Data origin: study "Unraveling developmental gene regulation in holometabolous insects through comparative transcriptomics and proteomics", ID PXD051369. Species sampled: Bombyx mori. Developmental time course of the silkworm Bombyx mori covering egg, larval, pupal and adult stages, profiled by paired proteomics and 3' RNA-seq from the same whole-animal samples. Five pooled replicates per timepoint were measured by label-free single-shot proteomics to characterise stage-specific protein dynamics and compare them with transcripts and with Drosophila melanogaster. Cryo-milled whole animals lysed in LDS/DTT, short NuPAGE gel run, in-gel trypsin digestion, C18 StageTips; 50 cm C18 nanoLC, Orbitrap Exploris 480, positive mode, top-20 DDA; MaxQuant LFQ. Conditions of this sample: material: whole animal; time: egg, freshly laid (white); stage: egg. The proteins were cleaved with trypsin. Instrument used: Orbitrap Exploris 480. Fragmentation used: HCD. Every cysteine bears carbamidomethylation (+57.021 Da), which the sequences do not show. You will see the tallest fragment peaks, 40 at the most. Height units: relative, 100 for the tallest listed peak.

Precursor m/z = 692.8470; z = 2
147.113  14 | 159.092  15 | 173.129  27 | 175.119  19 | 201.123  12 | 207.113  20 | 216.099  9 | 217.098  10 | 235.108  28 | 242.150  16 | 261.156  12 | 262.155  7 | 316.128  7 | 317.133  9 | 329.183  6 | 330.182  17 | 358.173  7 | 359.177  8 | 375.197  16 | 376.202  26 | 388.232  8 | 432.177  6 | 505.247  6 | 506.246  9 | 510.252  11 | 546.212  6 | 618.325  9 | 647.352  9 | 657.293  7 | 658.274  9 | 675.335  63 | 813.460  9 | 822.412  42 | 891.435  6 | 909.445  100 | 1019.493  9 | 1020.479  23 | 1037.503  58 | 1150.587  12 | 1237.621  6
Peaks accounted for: y1 at 175.119 | y3 at 388.232 | y5 at 618.325 | y7 at 822.412 | y8 at 909.445 | y9 at 1037.503 | y10 at 1150.587 | y11 at 1237.621 | b2 at 235.108 | y8-H2O at 891.435 | y9-H2O at 1019.493 | y9-NH3 at 1020.479 | y9-H2O^2 at 510.252 | b2-H2O at 217.098 | b3-H2O at 330.182 | a2 at 207.113 | int SI-CO at 173.129 | int SI at 201.123 | int QS at 216.099 | int IQ at 242.150 | int SIQ at 329.183
Assignment: FSIQSFGTENVR (prob. 99%)
Intensity explained: 65% | Backbone bonds with an ion: 8 of 11 | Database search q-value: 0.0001 | Protein's organism: Bombyx mori | Observed mass: 1383.679 Da | Order not shown by the fragments: F6-G7, T8-E9, N10-V11